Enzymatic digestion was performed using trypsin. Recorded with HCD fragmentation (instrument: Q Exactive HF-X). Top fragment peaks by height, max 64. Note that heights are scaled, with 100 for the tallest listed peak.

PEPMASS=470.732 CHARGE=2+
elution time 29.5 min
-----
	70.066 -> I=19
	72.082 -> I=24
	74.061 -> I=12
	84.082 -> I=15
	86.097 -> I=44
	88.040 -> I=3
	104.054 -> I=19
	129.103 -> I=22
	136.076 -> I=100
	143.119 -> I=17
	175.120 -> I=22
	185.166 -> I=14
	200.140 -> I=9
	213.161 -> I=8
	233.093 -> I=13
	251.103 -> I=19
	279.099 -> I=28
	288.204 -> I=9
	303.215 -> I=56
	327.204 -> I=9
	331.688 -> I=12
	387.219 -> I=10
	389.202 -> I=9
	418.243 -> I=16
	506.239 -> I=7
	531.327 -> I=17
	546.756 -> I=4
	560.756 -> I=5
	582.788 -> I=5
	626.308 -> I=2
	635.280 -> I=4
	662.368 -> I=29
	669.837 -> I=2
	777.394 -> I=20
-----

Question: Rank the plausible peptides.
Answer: YDMIDKR
ID confidence: almost certain, 99%

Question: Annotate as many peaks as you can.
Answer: 136.076 imm(Y); 303.215 y2; 86.097 imm(L/I); 662.368 y5; 279.099 b2; 175.120 y1; 777.394 y6; 251.103 a2; 104.054 imm(M); 531.327 y4; 418.243 y3; 84.082 imm(K-NH3); 331.688 y5 2+; 389.202 y6 2+; 88.040 imm(D)

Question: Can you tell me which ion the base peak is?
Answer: The identity of the m/z 136.076 peak is imm(Y): the immonium ion of tyrosine.

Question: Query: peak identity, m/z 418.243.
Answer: At m/z 418.243: y3, corresponding to the last 3 residues (DKR), charge 1+.

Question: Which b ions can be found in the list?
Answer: b2.